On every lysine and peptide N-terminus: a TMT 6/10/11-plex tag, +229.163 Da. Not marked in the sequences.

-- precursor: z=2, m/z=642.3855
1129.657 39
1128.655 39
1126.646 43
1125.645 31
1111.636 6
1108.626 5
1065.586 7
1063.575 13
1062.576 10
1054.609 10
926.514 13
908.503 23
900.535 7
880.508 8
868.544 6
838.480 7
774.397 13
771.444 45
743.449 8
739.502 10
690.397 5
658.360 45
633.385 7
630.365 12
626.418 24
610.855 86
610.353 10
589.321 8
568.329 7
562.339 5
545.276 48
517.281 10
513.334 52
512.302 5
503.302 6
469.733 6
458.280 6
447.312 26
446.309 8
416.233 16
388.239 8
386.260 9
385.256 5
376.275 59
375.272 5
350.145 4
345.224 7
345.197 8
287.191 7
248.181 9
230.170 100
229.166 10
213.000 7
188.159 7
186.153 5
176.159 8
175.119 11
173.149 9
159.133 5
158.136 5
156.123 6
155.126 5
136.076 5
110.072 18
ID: GEEILHK
Probability correct: 99%
Modified residues: only the fixed ones
Share of listed intensity explained: 48%
Backbone bonds with an ion: 6 of 6
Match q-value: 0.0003
Source protein: Nebulin (NEB, F6U1P4)
Matched peaks: immonium H at 110.072, whole tag at 230.170, b1 at 287.191, y1 at 376.275, a2 at 388.239, b2 at 416.233, y2 at 513.334, a3 at 517.281, b3 at 545.276, y3 at 626.418, a4 at 630.365, precursor-H2O++ at 633.385, b4 at 658.360, y4 at 739.502, a5 at 743.449, b5 at 771.444, y5 at 868.544, a6 at 880.508, b6 at 908.503

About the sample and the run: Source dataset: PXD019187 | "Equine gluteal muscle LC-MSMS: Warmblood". The sample originates from Equus caballus. The proteins were cleaved with trypsin. Instrument: Q Exactive HF.